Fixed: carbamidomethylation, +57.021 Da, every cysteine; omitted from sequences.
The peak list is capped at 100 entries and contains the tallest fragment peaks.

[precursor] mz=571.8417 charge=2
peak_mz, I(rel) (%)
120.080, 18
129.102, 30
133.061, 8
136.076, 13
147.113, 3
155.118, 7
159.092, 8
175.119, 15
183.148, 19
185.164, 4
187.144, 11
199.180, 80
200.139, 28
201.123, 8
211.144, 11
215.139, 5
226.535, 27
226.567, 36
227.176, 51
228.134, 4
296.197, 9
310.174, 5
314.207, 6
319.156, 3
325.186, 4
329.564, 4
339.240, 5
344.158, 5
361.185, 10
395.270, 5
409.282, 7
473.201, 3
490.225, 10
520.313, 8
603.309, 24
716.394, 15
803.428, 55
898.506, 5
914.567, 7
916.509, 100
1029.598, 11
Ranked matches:
1) IILSLLEGER | near certain, 99%
Modifications: none | Molecular formula: C51H91N13O16 | Precursor mass error: -1.6 ppm | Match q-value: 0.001 | Protein: ArsR family transcriptional regulator (CBS1_00350, A0ABX5QPG6) | Residues: 33-42
Interpreted peaks:
- y8, 916.509
- a2, 199.180
- y7, 803.428
- b2, 227.176
- y5, 603.309
- y6, 716.394
- y1, 175.119
- y9, 1029.598
- y4, 490.225
- y3, 361.185
- int ILS-H2O, 296.197
- int LS, 201.123
- b4-H2O, 409.282
- int ILS, 314.207
- y3-NH3, 344.158
- y8-H2O, 898.506
- y4-NH3, 473.201

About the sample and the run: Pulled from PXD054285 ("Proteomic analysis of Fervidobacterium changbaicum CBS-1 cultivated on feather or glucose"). Sample from Fervidobacterium changbaicum. Sample conditions: strain: CBS-1; genome: CP026721. The protein sample was treated with trypsin for digestion. Instrument used: Orbitrap Exploris 480.